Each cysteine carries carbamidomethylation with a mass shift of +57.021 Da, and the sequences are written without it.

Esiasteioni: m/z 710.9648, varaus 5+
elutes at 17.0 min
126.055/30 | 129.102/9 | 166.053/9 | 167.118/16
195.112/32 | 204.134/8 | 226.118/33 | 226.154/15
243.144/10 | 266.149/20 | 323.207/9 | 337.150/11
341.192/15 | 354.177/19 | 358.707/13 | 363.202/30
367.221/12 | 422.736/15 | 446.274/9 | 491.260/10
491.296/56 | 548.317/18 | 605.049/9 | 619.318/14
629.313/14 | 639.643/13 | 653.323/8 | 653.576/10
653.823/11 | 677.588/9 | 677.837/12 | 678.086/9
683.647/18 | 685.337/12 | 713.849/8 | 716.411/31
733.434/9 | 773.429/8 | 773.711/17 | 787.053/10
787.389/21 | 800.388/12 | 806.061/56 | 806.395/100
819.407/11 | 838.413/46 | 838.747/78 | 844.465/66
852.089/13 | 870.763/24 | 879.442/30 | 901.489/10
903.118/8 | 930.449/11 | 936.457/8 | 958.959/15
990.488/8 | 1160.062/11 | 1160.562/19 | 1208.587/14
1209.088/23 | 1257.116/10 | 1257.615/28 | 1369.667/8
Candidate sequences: {"KPPPAPQQPPPPPAPHPQQHPQQHPQNQAHGKG": 0.90}
Modified residues: none
Formula: C158H236N52O43
Monoisotopic mass: 3549.7879 Da
Matched intensity: 64%
Bond coverage: 13 of 32
Neutral mass: 3549.788 Da
Order taken from the database: K1-P2, P4-A5, P6-Q7, P13-H16, P17-H20, P21-H24, P25-G31, K32-G33
Assigned peaks:
126.055/30 <n/a> | 129.102/9 <n/a> | 166.053/9 <n/a> | 167.118/16 <n/a>
195.112/32 <n/a> | 204.134/8 <y2> | 226.118/33 <n/a> | 226.154/15 <b2>
243.144/10 <y3-H2O> | 266.149/20 <internal PPA> | 323.207/9 <b3> | 337.150/11 <n/a>
341.192/15 <n/a> | 354.177/19 <internal PQQ> | 358.707/13 <b7 2+> | 363.202/30 <internal PPPA>
367.221/12 <n/a> | 422.736/15 <b8 2+> | 446.274/9 <n/a> | 491.260/10 <internal PPAPQ>
491.296/56 <b5> | 548.317/18 <n/a> | 605.049/9 <n/a> | 619.318/14 <internal PPAPQQ>
629.313/14 <n/a> | 639.643/13 <y17 3+> | 653.323/8 <n/a> | 653.576/10 <n/a>
653.823/11 <n/a> | 677.588/9 <n/a> | 677.837/12 <n/a> | 678.086/9 <n/a>
683.647/18 <n/a> | 685.337/12 <n/a> | 713.849/8 <y13 2+> | 716.411/31 <b7>
733.434/9 <n/a> | 773.429/8 <n/a> | 773.711/17 <y21 3+> | 787.053/10 <n/a>
787.389/21 <n/a> | 800.388/12 <n/a> | 806.061/56 <y22 3+> | 806.395/100 <y22 3+ isotope>
819.407/11 <n/a> | 838.413/46 <y23 3+> | 838.747/78 <y23 3+ isotope> | 844.465/66 <b8>
852.089/13 <n/a> | 870.763/24 <y24 3+> | 879.442/30 <n/a> | 901.489/10 <n/a>
903.118/8 <y25 3+> | 930.449/11 <n/a> | 936.457/8 <y9> | 958.959/15 <y17 2+>
990.488/8 <n/a> | 1160.062/11 <y21 2+> | 1160.562/19 <y21 2+ isotope> | 1208.587/14 <y22 2+>
1209.088/23 <y22 2+ isotope> | 1257.116/10 <y23 2+> | 1257.615/28 <y23 2+ isotope> | 1369.667/8 <n/a>

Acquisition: The sample was prepared from Homo sapiens. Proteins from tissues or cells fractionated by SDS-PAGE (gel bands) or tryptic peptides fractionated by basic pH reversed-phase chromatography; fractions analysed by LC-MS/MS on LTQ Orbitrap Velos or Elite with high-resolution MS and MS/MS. Sample details: clinical group: histologically normal; time: fetal; material: testis; extract: basic reversed-phase peptide fractionation; method: basic reversed-phase fractionation, LTQ Orbitrap Elite; fraction: 28. Tandem mass spectra were obtained by HCD.